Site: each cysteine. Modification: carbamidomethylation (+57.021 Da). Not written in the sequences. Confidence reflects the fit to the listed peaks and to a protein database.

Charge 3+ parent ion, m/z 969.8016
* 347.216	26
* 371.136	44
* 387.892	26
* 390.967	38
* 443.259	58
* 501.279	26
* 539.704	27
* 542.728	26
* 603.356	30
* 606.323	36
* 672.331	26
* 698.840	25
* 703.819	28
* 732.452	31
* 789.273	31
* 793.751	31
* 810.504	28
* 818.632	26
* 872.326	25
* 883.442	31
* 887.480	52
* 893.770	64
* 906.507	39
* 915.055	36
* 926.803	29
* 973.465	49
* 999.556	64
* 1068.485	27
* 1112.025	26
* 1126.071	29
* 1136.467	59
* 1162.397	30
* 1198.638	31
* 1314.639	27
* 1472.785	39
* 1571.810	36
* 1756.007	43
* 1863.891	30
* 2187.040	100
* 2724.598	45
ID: LTGSELTALLESQVETVGDDGAYDPQAK
How sure: 0.60
Assigned peaks: 443.259 = y4+, 999.556 = b10+, 1136.467 = y11+, 1571.810 = b15+, 2187.040 = b22+

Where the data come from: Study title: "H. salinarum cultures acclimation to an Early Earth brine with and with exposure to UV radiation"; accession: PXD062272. Source species: Halobacterium salinarum NRC-1. Experimental condition: strain: NRC-1; material: cell envelope extract; extract: cell envelope proteins, tryptic digest. Proteins were subjected to digestion with trypsin. Instrument = maXis.